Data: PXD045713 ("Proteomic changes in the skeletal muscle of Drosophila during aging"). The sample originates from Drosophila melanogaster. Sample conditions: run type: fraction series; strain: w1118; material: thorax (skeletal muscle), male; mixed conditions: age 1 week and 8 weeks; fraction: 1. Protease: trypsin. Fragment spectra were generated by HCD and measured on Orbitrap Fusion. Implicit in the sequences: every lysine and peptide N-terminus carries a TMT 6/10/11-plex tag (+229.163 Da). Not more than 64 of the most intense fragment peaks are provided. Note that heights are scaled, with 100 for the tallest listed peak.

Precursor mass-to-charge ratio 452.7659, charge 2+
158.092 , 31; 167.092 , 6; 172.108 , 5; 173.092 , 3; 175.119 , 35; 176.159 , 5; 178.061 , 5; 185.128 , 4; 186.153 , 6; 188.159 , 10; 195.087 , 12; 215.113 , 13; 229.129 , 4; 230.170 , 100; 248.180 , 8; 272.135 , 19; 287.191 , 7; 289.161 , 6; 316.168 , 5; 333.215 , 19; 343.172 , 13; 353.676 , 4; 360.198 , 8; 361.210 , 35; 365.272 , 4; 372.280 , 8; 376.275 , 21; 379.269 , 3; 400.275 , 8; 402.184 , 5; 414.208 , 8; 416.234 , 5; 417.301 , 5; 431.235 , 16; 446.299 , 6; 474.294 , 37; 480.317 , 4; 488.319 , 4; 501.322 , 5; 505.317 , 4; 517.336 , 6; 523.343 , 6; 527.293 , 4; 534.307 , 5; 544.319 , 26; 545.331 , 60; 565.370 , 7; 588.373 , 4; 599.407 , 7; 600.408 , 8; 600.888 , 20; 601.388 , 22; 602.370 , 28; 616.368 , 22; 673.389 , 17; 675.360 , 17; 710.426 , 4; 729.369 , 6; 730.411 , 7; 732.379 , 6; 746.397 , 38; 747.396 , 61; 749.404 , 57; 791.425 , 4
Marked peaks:
175.119  y1+ +R
289.161  y3+ +GG
360.198  y4+ +A
431.235  y5+ +A
544.319  y6+ +L
361.210  b1+ +M
474.294  b2+ +L
545.331  b3+ +A
616.368  b4+ +A
673.389  b5+ +G
730.411  b6+ +G
158.092  y1-NH3+
215.113  y2-NH3+
272.135  y3-NH3+
343.172  y4-NH3+
414.208  y5-NH3+
527.293  y6-NH3+
333.215  a1+
446.299  a2+
517.336  a3+
588.373  a4+
185.128  int. LA
230.170  whole tag
Candidates, best first:
1. MLAAGGR 99%
Error: +1.0 ppm; Intensity explained: 52%; Observed mass: 903.517 Da